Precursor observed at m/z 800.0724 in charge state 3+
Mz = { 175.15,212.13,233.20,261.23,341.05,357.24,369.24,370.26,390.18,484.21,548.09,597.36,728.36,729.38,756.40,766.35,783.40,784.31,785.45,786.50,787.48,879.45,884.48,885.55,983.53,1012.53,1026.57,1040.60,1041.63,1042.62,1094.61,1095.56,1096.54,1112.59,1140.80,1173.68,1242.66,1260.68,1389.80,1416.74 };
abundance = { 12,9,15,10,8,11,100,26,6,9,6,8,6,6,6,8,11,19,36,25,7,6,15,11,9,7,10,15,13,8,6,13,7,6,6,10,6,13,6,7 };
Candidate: FLEYETDLTFVGVVGMLDPPR
Match probability: 0.99
Molecular formula: C111H168N24O33S | Theoretical neutral mass: 2397.1926 Da | Precursor mass error: +1.1 ppm | Backbone bonds with an ion: 12 of 20 | From protein: Sarcoplasmic/endoplasmic reticulum calcium ATPase 1 (ATP2A1, O14983) | Location: 584-604 | Organism: Homo sapiens | Neutral mass: 2397.195 Da
Labelled peaks:
y3: 369.24
y7: 785.45
y3 isotope: 370.26
y10: 1040.60
a2: 233.20
y8: 884.48
b9-17: 1095.56
y10 isotope: 1041.63
y1: 175.15
b6: 783.40
b2: 261.23
y9: 983.53
y4: 484.21
b6-17: 766.35
y5: 597.36
b9-17 isotope: 1096.54
b9-18: 1094.61
y6: 728.36
b3: 390.18

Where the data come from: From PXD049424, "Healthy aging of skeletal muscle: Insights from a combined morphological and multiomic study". This sample is of Homo sapiens origin. The peptides result from digestion with trypsin. Recorded with HCD fragmentation (instrument: Orbitrap Fusion Lumos). Fragment masses are of low resolution, good to about 0.5 m/z.